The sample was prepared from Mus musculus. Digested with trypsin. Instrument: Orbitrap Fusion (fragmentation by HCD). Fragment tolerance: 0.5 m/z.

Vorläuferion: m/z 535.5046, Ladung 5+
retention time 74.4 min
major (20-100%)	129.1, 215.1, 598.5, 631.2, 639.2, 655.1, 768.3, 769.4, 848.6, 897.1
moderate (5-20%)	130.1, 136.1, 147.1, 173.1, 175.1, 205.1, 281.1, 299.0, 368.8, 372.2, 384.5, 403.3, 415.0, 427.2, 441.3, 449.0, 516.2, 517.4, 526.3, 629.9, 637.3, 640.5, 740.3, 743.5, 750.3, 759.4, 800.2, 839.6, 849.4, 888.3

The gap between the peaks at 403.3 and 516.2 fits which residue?
Delta = 112.9; match: leucine or isoleucine (L/I) (residue mass 113.1).

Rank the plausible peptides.
IEGRPGASLPPLNLKELEKDLIDR, probability 0.99

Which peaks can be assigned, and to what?
y1 (175.1), a2 (215.1), y3 (403.3), b9++ (441.3), y4 (516.2), y15+++ (598.5), y5 (631.2), b18+++ (639.2), a8 or y20+++ (740.3), y12++ (743.5), b8-H2O (750.3), y6 (759.4), b8 (768.3), b8 iso1 (769.4), y13++ (800.2), y14-H2O++ (839.6), y14++ (848.6), y15++ (897.1)